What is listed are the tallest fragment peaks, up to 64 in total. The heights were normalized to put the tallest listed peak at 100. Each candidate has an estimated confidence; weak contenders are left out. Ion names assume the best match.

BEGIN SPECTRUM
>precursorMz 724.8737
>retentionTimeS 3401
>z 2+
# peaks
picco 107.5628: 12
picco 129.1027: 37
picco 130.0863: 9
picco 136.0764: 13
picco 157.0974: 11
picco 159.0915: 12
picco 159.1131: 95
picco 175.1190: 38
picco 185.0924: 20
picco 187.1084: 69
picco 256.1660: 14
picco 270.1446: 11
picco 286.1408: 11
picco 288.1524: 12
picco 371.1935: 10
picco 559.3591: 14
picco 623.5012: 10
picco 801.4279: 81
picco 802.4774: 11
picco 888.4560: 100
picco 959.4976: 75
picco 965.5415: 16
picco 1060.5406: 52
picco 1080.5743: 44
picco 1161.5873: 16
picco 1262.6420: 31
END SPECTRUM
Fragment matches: {"y1": 175.1190, "y6": 801.4279, "y7": 888.4560, "y8": 959.4976, "y9": 1060.5406, "y10": 1161.5873, "y11": 1262.6420, "b2": 187.1084, "b3": 288.1524, "b3-H2O": 270.1446, "b4-H2O": 371.1935, "a2": 159.1131, "int(SP)": 185.0924, "int(SPT)": 286.1408, "immonium W": 159.0915}
Interpretation: SVTTTASPTELWR (confidence 99%)
Precursor mass error: +1.5 ppm
Intensity explained: 77%
Backbone bonds with an ion: 7 of 12
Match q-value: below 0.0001
Neutral mass: 1447.733 Da
Likely also present: VGVIDYKDVATLR [z=2] - b2 157.0974, b3 256.1660, y5 559.3591, y7 802.4774, y8 965.5415, y9 1080.5743

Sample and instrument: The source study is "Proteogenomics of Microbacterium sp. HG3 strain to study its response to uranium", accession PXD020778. The sample under study is from Microbacterium sp. Conditions of this sample: strain: HG3. Proteins were digested with trypsin. Analysis was carried out on Q Exactive HF.